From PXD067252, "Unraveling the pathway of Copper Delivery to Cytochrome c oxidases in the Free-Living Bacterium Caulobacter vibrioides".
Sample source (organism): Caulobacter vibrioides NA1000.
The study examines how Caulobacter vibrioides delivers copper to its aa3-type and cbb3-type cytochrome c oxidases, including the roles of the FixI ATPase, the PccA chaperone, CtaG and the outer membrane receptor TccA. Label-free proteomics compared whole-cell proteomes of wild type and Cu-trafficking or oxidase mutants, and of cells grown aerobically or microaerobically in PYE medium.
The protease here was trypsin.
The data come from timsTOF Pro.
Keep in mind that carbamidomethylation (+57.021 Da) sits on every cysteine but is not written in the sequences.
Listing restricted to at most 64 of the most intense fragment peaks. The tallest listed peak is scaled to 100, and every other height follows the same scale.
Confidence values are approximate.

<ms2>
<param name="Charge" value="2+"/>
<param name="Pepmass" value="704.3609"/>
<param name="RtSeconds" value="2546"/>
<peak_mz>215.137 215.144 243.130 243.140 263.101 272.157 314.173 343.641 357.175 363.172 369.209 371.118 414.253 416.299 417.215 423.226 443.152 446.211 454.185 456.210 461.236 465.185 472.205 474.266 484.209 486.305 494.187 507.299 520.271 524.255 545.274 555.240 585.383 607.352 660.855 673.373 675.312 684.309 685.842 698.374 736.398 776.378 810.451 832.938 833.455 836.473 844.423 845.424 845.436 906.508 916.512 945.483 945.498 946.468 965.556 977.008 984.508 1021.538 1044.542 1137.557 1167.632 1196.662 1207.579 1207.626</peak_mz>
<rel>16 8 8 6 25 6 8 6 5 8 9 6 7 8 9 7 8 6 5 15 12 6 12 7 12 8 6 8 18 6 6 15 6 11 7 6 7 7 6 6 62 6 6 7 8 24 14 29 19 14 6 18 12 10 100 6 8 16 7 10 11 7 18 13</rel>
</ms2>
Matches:
1) SIADDAVETFLAR	confident
Modified residues: none
Chemical formula: C61H98N16O22
Calculated mass: 1406.7042 Da
Mass error: +2.2 ppm
Intensity explained: 21%
Bonds covered: 7 of 12
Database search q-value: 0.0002
Protein: TetR-family transcriptional regulator (CCNA_00967, A0A0H3C628)
Location: 190-202
Protein's organism: Caulobacter vibrioides
Residues whose order the peaks leave open: A6-V7, T9-R13
Peak annotations: [(607.352, "y5"), (736.398, "y6"), (906.508, "y8"), (1021.538, "y9"), (1207.579, "y11"), (660.855, "y12^2+"), (272.157, "b3"), (484.209, "b5-H2O"), (555.240, "b6-H2O")]